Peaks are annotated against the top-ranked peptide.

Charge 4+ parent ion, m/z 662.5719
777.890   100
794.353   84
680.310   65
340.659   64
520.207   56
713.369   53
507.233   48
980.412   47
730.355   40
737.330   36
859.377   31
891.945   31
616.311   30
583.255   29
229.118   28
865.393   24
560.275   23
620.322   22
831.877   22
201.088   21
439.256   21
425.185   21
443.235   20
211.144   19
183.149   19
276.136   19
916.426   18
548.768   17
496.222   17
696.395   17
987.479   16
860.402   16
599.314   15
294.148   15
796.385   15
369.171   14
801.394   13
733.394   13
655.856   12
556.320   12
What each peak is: {"294.148": "y2", "425.185": "y3", "496.222": "y4", "583.255": "y5", "680.310": "y6", "340.659": "y6++", "737.330": "y7", "369.171": "y7++", "794.353": "y8", "865.393": "y9", "980.412": "y10", "276.136": "b2", "520.207": "b4", "859.377": "b7", "987.479": "b8", "599.314": "b10++", "655.856": "b11++", "713.369": "b12++", "777.890": "b13++", "891.945": "b15++", "616.311": "y6-CH4SO", "730.355": "y8-CH4SO", "801.394": "y9-CH4SO", "183.149": "int. PI-CO", "211.144": "int. PI", "229.118": "int. LD", "439.256": "int. PILD"}
Proposed peptides:
1. M[+15.9949]KEDPELKPILDEIDAGGPSAMM[+15.9949]K [0.90]
2. M[+15.9949]KEDPELKPILDEIDAGGPSAM[+15.9949]MK [0.05]
These differ only in where the modification sits.
Formula: C112H187N27O40S3
Calculated monoisotopic mass: 2646.2591 Da
Error: -0.2 ppm
Explained intensity: 78%
Bond coverage: 17 of 23
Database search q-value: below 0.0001
Neutral mass: 2646.258 Da
Order taken from the database: M1-K2, E3-D4, P5-L7, P9-I10, M23-K24

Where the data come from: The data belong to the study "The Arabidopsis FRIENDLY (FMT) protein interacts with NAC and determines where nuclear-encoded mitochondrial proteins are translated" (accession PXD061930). This one is from Arabidopsis thaliana. The peptides come from proteins digested with trypsin. Mass spectrometer: Q Exactive Plus.